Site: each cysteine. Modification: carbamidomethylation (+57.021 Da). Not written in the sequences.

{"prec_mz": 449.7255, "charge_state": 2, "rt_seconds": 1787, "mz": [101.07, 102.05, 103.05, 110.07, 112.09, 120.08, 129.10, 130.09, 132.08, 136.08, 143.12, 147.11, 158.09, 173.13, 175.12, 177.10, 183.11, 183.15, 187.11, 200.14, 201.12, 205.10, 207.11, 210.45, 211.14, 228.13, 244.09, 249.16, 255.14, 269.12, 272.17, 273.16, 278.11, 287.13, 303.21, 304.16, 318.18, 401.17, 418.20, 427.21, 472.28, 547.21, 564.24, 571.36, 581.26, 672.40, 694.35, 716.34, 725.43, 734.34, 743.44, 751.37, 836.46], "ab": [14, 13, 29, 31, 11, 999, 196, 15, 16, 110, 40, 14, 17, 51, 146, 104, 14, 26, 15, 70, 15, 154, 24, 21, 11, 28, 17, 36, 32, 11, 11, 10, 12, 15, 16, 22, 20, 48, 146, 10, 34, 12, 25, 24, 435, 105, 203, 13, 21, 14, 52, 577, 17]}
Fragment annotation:
102.05  Imm-E
112.09  Imm-R-NH3
120.08  Imm-F
136.08  Imm-Y
158.09  y1-NH3+
175.12  y1+
177.10  a2+
205.10  b2+
244.09  internal-NE
278.11  internal-YN
287.13  y2-NH3+
304.16  y2+
318.18  b3+
401.17  y3-NH3+
418.20  y3+
564.24  y4-NH3+
581.26  y4+
694.35  y5+
734.34  y6-NH3+
751.37  y6+
Putative IDs:
1) FGLYNER [firm, 99%]
Explained intensity: 75% | Backbone bonds with an ion: 6 of 6 | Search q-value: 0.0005 | Protein match: Aspartate aminotransferase (LOC116291719, A0A6P8HQA5) | Position in protein: 261-267 | Neutral mass: 897.436 Da | Cleavage: one end was not made by the enzyme | Order taken from the database: none

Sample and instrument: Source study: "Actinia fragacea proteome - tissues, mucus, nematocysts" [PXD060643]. The sample derives from Actinia fragacea. Sample conditions: extract: SDT buffer protein extract, trypsin digest. The proteins had been digested by trypsin. Spectra were acquired on Q Exactive HF.